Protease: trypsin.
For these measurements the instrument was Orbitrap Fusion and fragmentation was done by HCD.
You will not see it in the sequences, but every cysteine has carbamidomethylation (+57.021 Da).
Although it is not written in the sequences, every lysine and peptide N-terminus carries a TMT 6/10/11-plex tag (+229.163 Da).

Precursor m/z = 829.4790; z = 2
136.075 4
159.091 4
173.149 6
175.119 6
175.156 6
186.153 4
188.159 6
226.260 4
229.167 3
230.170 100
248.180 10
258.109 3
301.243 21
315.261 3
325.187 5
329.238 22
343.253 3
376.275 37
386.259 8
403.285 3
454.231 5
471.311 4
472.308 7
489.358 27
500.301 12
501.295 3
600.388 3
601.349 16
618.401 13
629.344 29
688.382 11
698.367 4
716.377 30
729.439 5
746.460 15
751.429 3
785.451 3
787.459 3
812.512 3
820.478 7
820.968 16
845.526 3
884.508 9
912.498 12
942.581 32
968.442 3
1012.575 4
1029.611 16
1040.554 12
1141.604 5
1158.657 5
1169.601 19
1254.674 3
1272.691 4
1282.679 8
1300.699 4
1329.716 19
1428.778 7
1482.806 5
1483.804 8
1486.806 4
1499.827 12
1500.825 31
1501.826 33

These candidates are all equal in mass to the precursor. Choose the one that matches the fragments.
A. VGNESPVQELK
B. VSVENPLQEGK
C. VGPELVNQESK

VGNESPVQELK, labeled A. The number of matched b and y ions is 19 for A, 4 for B and 6 for C.

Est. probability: 99%
Marked peaks: 230.170: cleaved tag, 258.109: QE internal, 301.243: a_1+, 325.187: PVQ internal, 329.238: b_1+, 376.275: y_1+, 386.259: b_2+, 454.231: PVQE internal, 472.308: a_3+, 489.358: y_2+, 500.301: b_3+, 600.388: y_3-H2O+, 601.349: a_4+, 618.401: y_3+, 629.344: b_4+, 688.382: a_5+, 698.367: b_5-H2O+, 716.377: b_5+, 729.439: y_4-NH3+, 746.460: y_4+, 820.478: parent-H2O++, 820.968: parent-NH3++, 845.526: y_5+, 912.498: b_7+, 942.581: y_6+, 1012.575: y_7-NH3+, 1029.611: y_7+, 1040.554: b_8+, 1141.604: a_9+, 1158.657: y_8+, 1169.601: b_9+, 1254.674: y_9-H2O+, 1272.691: y_9+, 1282.679: b_10+, 1329.716: y_10+